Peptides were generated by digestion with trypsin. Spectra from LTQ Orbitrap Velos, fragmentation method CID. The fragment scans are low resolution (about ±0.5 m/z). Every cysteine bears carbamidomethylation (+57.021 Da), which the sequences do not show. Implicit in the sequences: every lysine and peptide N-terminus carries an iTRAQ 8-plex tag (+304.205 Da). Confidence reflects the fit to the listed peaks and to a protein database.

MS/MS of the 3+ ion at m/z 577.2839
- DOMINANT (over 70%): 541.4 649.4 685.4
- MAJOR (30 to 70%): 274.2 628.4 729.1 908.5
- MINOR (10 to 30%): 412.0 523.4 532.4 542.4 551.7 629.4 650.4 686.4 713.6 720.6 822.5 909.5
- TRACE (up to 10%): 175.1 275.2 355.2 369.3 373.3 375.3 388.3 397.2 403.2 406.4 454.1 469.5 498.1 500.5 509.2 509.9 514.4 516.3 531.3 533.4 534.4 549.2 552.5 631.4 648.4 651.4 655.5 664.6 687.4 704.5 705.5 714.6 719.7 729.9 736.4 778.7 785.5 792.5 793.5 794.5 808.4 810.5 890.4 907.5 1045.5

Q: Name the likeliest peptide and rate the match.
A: TQDSGDHGPQEVR - near certain

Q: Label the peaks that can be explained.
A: 175.1 = y1, 274.2 = y2, 403.2 = y3, 531.3 = y4, 628.4 = y5, 685.4 = y6, 822.5 = y7, 412.0 = y7^2, 541.4 = y10^2, 406.4 = b1, 649.4 = b3, 736.4 = b4, 793.5 = b5, 908.5 = b6, 1045.5 = b7, 523.4 = b7^2, 551.7 = b8^2, 664.6 = b10^2, 729.1 = b11^2, 778.7 = b12^2, 532.4 = y10-H2O^2, 516.3 = b2-H2O, 631.4 = b3-H2O, 890.4 = b6-H2O, 629.4 = y5+i, 650.4 = b3+i, 686.4 = y6+i, 909.5 = b6+i

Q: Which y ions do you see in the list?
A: y1, y2, y3, y4, y5, y6, y7 and y10.

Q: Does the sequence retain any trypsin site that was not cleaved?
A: No missed cleavages.